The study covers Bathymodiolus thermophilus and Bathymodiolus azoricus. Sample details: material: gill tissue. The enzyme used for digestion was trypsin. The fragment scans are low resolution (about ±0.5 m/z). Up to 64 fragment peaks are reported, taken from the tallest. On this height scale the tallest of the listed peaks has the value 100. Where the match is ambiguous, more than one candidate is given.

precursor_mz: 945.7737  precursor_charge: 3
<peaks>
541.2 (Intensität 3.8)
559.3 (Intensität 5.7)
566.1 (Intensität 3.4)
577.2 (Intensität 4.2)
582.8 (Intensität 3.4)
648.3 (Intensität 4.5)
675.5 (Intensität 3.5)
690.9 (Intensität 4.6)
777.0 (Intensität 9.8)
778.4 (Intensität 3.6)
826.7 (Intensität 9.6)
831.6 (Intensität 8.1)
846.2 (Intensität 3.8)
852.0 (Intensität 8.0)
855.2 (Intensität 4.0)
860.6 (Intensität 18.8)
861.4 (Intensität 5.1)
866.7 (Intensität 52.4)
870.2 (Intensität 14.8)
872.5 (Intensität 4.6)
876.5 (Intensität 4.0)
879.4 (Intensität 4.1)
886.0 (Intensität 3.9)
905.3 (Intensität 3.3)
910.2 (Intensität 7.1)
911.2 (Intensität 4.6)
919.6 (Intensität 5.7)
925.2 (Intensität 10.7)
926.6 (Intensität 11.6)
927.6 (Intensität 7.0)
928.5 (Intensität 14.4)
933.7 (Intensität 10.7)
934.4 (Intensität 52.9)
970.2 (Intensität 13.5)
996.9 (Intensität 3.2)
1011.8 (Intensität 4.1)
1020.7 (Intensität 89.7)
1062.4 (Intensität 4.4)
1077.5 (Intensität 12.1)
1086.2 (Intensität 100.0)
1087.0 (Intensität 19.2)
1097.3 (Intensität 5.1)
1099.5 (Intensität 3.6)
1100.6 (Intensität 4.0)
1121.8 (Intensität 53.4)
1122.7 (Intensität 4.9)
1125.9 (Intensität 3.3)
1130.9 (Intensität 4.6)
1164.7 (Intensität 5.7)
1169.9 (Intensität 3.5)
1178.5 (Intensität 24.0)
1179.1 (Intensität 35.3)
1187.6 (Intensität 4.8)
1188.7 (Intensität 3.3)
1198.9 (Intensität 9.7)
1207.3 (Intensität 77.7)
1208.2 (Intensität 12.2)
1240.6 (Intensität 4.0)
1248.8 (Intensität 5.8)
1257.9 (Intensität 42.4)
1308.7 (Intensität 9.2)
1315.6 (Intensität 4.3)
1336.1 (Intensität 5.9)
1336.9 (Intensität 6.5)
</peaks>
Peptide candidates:
#1 YGTTGNAMTSLSVATSESWTDKNTGQK, 0.99
Modifications: none | Error: -1.3 ppm | Share of listed intensity explained: 54% | Bonds covered: 14 of 26 | Measured neutral mass: 2834.299 Da | Residues the ladder does not order: Y1-T3, A14-E17, W19-D21, K22-K27
Annotation:
| m/z | ion |
|---|---|
| 577.2 | b(6)-NH3 |
| 648.3 | b(7)-NH3 |
| 675.5 | y(6) |
| 777.0 | y(14)(2+) |
| 778.4 | b(8)-H2O |
| 826.7 | y(15)(2+) |
| 870.2 | y(16)(2+) |
| 879.4 | b(9)-H2O |
| 926.6 | y(17)(2+) |
| 970.2 | y(18)(2+) |
| 1020.7 | y(19)(2+) |
| 1077.5 | y(9) |
| 1086.2 | y(20)(2+) |
| 1121.8 | y(21)(2+) |
| 1164.7 | y(10) |
| 1178.5 | y(22)(2+) |
| 1207.3 | y(23)(2+) |
| 1257.9 | y(24)(2+) |